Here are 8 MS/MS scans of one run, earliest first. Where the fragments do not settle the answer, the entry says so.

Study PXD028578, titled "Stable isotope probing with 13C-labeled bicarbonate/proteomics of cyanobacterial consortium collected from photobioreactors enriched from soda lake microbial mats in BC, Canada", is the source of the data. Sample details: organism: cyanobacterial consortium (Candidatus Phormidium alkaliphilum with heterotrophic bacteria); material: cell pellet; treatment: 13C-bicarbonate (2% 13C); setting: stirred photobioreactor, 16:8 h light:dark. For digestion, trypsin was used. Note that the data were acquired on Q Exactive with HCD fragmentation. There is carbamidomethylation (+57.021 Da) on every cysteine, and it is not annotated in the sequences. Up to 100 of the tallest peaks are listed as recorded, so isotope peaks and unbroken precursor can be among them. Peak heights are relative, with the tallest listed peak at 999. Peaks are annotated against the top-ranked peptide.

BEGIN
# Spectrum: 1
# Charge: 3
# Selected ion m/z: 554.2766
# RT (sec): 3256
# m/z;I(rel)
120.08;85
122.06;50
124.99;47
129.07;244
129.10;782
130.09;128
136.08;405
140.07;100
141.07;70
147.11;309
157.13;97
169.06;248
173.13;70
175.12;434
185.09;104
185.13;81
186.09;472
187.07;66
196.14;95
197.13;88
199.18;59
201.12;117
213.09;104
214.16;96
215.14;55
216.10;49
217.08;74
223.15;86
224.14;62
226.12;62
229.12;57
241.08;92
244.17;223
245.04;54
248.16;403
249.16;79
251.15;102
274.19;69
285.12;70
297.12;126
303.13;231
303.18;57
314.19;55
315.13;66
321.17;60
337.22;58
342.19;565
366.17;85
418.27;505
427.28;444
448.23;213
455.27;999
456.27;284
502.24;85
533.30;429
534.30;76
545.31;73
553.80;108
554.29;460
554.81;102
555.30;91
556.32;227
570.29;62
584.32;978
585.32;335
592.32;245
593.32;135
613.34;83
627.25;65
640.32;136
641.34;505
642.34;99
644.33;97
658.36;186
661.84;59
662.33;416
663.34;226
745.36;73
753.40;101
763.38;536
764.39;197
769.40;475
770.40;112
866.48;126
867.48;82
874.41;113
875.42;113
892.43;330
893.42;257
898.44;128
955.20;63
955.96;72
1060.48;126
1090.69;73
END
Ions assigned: no ion series assigned
Top candidate: no confident match
Observed mass: 1659.808 Da

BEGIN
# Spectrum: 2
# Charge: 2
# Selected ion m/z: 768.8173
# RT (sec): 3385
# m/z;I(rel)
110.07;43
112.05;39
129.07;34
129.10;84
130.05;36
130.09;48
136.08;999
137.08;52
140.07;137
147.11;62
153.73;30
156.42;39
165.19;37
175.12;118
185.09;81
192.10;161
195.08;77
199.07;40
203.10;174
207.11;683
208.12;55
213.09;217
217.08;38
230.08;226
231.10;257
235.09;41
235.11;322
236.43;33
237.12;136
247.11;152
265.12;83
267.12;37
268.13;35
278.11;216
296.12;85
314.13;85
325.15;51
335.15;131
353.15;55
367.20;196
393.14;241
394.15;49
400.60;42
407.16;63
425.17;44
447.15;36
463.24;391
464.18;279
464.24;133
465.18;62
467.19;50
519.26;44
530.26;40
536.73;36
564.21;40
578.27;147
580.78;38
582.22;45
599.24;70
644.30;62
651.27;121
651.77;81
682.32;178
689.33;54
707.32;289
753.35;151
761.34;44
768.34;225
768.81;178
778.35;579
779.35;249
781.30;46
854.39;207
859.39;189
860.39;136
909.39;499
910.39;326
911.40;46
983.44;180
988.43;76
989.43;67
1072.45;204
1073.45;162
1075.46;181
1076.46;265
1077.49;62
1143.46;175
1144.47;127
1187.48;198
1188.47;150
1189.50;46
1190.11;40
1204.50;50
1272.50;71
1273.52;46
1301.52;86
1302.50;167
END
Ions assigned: 129.10 is y1-H2O, 130.09 is y1-NH3, 136.08 is imm(Y), 137.08 is imm(Y) isotope, 147.11 is y1, 207.11 is a2, 208.12 is a2 isotope, 230.08 is int ND, 235.11 is b2, 278.11 is int YN, 393.14 is int YND, 447.15 is b4-NH3, 463.24 is y3, 464.18 is b4, 464.24 is y3 isotope, 465.18 is b4 isotope, 536.73 is y8(2+), 578.27 is y4, 651.27 is y10(2+), 651.77 is y10(2+) isotope, 707.32 is y5, 778.35 is y6, 779.35 is y6 isotope, 909.39 is y7, 910.39 is y7 isotope, 911.40 is y7 2nd isotope, 1072.45 is y8, 1073.45 is y8 isotope, 1187.48 is y9, 1188.47 is y9 isotope, 1301.52 is y10
Top candidate: AYNDYMAEDCRK via the M+1 peak
Confidence in the match: secure, 99%
Cleavages seen: 9 of 11; Observed mass: 1535.620 Da (M+1 peak); Order taken from the database: A1-Y2, C10-R11

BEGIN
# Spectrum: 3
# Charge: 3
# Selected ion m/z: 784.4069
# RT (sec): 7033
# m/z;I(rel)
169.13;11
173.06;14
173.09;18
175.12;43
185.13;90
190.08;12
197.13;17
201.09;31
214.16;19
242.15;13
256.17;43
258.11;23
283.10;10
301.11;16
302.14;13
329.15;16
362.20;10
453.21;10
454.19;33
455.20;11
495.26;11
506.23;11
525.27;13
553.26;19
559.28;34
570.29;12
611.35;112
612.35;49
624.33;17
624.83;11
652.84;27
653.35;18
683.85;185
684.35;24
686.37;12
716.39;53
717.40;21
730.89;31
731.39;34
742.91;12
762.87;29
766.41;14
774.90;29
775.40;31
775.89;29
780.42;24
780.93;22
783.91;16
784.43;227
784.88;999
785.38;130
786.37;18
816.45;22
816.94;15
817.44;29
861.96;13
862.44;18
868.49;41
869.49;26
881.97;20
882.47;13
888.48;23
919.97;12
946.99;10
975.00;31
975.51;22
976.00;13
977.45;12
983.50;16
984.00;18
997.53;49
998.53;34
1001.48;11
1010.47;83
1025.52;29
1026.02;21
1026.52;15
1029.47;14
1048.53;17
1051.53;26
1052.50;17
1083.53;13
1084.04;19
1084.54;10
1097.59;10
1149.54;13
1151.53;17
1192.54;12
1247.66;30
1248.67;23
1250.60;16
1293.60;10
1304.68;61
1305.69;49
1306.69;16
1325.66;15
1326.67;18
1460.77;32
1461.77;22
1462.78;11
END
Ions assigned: 185.13 is b2, 256.17 is b3, 258.11 is int AEG, 329.15 is int AEGA, 495.26 is b6-H2O, 570.29 is int PTKQD, 624.33 is y11(2+), 624.83 is y11(2+) isotope, 652.84 is y12(2+), 653.35 is y12(2+) isotope, 716.39 is y6, 717.40 is y6 isotope, 730.89 is y14(2+), 731.39 is y14(2+) isotope, 780.42 is y15(2+), 780.93 is y15(2+) isotope, 817.44 is y7, 861.96 is y16(2+), 888.48 is y8, 983.50 is y19(2+), 984.00 is y19(2+) isotope, 1051.53 is y9, 1083.53 is y21(2+), 1084.04 is y21(2+) isotope, 1084.54 is y21(2+) 2nd isotope, 1247.66 is y11, 1304.68 is y12, 1305.69 is y12 isotope, 1306.69 is y12 2nd isotope, 1460.77 is y14, 1461.77 is y14 isotope, 1462.78 is y14 2nd isotope
Top candidate: ALAEGADYVGVGPVYATPTKQDK via the M+1 peak
Confidence in the match: secure, 99%
Cleavages seen: 12 of 22; Observed mass: 2350.199 Da (M+1 peak); Order taken from the database: A1-L2, G5-D7, G10-V11, P13-V14, P18-K23

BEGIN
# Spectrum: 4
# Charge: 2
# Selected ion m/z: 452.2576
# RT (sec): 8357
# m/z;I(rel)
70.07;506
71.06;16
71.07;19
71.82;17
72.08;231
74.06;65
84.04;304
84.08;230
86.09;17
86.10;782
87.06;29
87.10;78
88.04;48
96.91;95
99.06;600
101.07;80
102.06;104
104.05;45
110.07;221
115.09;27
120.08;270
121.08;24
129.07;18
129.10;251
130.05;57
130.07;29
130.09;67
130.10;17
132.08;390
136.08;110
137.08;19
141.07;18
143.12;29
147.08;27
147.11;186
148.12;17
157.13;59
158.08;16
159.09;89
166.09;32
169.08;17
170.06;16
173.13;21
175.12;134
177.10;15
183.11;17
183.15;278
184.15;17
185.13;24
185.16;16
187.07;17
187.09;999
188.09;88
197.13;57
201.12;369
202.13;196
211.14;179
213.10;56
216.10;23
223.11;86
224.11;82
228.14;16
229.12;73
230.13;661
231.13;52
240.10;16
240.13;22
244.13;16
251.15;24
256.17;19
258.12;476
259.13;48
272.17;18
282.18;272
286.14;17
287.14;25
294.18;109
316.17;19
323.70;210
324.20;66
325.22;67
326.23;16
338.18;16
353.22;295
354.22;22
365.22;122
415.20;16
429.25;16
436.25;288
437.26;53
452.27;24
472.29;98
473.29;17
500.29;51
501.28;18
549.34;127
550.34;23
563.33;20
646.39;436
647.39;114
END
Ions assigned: 70.07 is imm(P), 71.07 is imm(P) isotope, 84.08 is imm(K-NH3), 86.10 is imm(L/I), 87.10 is imm(L/I) isotope, 120.08 is imm(F), 121.08 is imm(F) isotope, 129.10 is y1-H2O, 130.09 is y1-NH3, 147.11 is y1, 148.12 is y1 isotope, 159.09 is imm(W), 230.13 is a2, 231.13 is a2 isotope, 256.17 is int LAA, 258.12 is b2, 259.13 is b2 isotope, 282.18 is int PLA, 294.18 is y2, 323.70 is y6(2+), 324.20 is y6(2+) isotope, 353.22 is int PLAA, 354.22 is int PLAA isotope, 365.22 is y3, 436.25 is y4, 437.26 is y4 isotope, 500.29 is int PLAAF, 549.34 is y5, 550.34 is y5 isotope, 646.39 is y6, 647.39 is y6 isotope
Top candidate: AWPLAAFK
Confidence in the match: secure, 99%
Cleavages seen: 6 of 7; Observed mass: 902.501 Da; Order taken from the database: A1-W2

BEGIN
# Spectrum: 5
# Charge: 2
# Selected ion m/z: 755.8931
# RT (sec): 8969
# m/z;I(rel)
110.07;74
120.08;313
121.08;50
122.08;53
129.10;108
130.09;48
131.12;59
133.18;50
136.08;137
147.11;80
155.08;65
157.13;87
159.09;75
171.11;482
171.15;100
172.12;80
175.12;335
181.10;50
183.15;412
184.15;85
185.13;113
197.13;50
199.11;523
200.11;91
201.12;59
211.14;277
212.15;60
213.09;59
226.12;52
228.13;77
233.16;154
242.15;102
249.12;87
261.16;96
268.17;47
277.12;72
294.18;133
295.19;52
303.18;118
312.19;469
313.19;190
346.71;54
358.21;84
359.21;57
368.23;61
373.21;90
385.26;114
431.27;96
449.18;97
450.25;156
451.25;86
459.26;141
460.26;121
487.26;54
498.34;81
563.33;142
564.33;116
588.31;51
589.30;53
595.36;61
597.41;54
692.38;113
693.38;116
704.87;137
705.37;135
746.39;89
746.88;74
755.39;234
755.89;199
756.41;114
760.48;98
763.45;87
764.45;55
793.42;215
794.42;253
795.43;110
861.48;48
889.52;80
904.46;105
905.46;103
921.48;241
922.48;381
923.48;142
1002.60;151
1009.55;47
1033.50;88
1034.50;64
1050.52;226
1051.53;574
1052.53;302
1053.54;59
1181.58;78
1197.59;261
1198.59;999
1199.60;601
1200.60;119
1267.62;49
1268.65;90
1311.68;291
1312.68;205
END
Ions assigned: 120.08 is imm(F), 121.08 is imm(F) isotope, 171.11 is a2, 172.12 is a2 isotope, 175.12 is y1, 181.10 is b2-H2O, 199.11 is b2, 200.11 is b2 isotope, 294.18 is b3-H2O, 295.19 is b3-H2O isotope, 303.18 is y2, 312.19 is b3, 313.19 is b3 isotope, 358.21 is int PIF, 431.27 is a4, 450.25 is y3, 451.25 is y3 isotope, 459.26 is b4, 487.26 is int PIFE, 563.33 is y4, 564.33 is y4 isotope, 588.31 is b5, 692.38 is y5, 693.38 is y5 isotope, 793.42 is y6, 794.42 is y6 isotope, 795.43 is y6 2nd isotope, 921.48 is y7, 922.48 is y7 isotope, 923.48 is y7 2nd isotope, 1033.50 is y8-NH3, 1034.50 is y8-NH3 isotope, 1050.52 is y8, 1051.53 is y8 isotope, 1052.53 is y8 2nd isotope, 1053.54 is y8 3rd isotope, 1197.59 is y9, 1198.59 is y9 isotope, 1199.60 is y9 2nd isotope, 1200.60 is y9 3rd isotope
Top candidate: TPIFEQTELFQR via the M+2 peak
Confidence in the match: secure, 99%
Cleavages seen: 10 of 11; Observed mass: 1509.772 Da (M+2 peak); Order taken from the database: T1-P2

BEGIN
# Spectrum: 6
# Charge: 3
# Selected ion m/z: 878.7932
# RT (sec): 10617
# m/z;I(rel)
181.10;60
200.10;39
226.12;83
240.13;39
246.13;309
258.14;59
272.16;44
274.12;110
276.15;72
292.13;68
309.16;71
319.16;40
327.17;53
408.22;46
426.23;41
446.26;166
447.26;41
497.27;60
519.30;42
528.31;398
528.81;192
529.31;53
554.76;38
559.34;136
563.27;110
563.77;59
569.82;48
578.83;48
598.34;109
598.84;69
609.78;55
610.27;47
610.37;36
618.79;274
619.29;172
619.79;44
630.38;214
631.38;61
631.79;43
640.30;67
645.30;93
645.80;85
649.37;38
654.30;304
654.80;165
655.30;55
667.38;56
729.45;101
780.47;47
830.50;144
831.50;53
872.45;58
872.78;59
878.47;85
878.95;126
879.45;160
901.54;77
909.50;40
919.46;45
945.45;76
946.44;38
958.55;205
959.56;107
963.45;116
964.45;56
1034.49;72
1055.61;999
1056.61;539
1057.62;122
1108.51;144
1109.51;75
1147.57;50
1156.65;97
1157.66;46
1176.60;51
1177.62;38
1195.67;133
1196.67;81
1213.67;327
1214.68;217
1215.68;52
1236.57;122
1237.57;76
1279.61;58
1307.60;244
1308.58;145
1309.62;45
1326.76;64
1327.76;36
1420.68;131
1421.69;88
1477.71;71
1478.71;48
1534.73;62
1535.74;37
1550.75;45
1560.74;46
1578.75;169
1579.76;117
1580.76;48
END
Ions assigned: 246.13 is a2, 258.14 is y2-NH3, 272.16 is int LGT, 274.12 is b2, 554.76 is b9(2+), 609.78 is b10-H2O(2+), 610.27 is b10-NH3(2+), 618.79 is b10(2+), 619.29 is b10(2+) isotope, 619.79 is b10(2+) 2nd isotope, 645.30 is b11-H2O(2+), 645.80 is b11-H2O(2+) isotope, 654.30 is b11(2+), 654.80 is b11(2+) isotope, 655.30 is b11(2+) 2nd isotope, 945.45 is b8, 946.44 is b8 isotope, 1108.51 is b9, 1109.51 is b9 isotope, 1236.57 is b10, 1237.57 is b10 isotope, 1279.61 is a11, 1307.60 is b11, 1420.68 is b12, 1421.69 is b12 isotope, 1477.71 is b13, 1478.71 is b13 isotope, 1550.75 is a14, 1560.74 is b14-H2O, 1578.75 is b14, 1579.76 is b14 isotope, 1580.76 is b14 2nd isotope
Top candidate: CLN(+0.98)GLRETYQALGTPGSSVAVAIQK
Confidence in the match: probable, 85%
Cleavages seen: 8 of 24; Observed mass: 2633.358 Da; Order taken from the database: C1-L2, N3-T8, P15-K25

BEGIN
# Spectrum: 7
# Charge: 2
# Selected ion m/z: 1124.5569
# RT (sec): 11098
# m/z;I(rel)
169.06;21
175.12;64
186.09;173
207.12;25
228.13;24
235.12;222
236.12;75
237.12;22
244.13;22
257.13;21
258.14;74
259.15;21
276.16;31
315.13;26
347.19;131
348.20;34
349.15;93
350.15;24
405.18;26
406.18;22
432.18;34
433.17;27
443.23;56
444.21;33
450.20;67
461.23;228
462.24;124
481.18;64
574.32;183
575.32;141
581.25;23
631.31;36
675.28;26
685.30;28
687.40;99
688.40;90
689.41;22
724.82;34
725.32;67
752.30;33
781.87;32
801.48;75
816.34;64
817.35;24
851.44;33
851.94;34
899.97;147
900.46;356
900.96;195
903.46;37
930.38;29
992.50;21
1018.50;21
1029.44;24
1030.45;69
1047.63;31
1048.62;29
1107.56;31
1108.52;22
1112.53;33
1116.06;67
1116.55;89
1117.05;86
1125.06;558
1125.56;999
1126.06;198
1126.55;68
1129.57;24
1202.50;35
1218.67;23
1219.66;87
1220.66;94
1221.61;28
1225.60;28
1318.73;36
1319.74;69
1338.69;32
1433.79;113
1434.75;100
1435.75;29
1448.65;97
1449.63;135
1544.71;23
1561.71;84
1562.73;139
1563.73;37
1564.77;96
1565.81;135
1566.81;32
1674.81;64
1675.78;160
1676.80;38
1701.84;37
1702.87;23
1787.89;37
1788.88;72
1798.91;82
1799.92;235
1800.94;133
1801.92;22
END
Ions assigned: no ion series assigned
Top candidate: no confident match
Observed mass: 2247.099 Da

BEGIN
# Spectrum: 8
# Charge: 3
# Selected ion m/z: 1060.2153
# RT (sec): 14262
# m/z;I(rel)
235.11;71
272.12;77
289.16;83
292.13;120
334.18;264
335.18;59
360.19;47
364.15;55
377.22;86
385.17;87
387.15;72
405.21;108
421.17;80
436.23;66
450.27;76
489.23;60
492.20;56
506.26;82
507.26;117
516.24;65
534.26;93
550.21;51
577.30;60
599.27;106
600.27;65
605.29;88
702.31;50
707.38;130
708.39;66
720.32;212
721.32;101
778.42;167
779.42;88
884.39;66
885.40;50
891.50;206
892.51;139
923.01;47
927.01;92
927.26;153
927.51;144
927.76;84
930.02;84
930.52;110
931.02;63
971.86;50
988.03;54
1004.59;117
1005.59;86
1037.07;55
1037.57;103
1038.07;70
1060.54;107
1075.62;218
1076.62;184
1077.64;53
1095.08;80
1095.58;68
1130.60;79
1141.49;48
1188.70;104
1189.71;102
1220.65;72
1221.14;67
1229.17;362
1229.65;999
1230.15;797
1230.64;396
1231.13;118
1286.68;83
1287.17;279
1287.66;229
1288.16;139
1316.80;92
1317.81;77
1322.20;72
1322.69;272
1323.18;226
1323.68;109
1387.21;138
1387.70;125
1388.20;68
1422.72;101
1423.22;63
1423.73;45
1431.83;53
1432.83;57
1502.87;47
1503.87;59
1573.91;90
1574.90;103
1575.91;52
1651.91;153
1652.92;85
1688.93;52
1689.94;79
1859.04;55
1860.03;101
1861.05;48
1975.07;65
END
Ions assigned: 272.12 is int AEA, 289.16 is y3, 292.13 is int GYA, 334.18 is b3, 335.18 is b3 isotope, 364.15 is int YAE, 377.22 is a4, 385.17 is int ADPT, 387.15 is int AEAD, 405.21 is b4, 421.17 is int GYAE, 436.23 is y4, 506.26 is a5, 507.26 is y5, 516.24 is b5-H2O, 534.26 is b5, 577.30 is a6, 599.27 is int PTADVD, 600.27 is int PTADVD isotope, 605.29 is b6, 702.31 is b7-H2O, 707.38 is y7, 708.39 is y7 isotope, 720.32 is b7, 721.32 is b7 isotope, 778.42 is y8, 779.42 is y8 isotope, 891.50 is y9, 892.51 is y9 isotope, 930.02 is y19(2+), 930.52 is y19(2+) isotope, 931.02 is y19(2+) 2nd isotope, 1004.59 is y10, 1005.59 is y10 isotope, 1037.07 is y21(2+), 1037.57 is y21(2+) isotope, 1038.07 is y21(2+) 2nd isotope, 1075.62 is y11, 1076.62 is y11 isotope, 1077.64 is y11 2nd isotope, 1188.70 is y12, 1189.71 is y12 isotope, 1220.65 is y25-NH3(2+), 1229.17 is y25(2+), 1286.68 is y26(2+), 1316.80 is y13, 1317.81 is y13 isotope, 1322.20 is y27(2+), 1431.83 is y14, 1432.83 is y14 isotope, 1502.87 is y15, 1503.87 is y15 isotope, 1573.91 is y16, 1574.90 is y16 isotope, 1575.91 is y16 2nd isotope, 1688.93 is y17, 1689.94 is y17 isotope, 1859.04 is y19
Top candidate: LGYAEADPTADVDGLDAADKIAILASLAFGGR via the M+2 peak
Confidence in the match: secure, 99%
Cleavages seen: 21 of 31; Observed mass: 3177.624 Da (M+2 peak); Order taken from the database: L1-Y3, P8-D11, V12-D13, G14-L15, S26-L27, G30-R32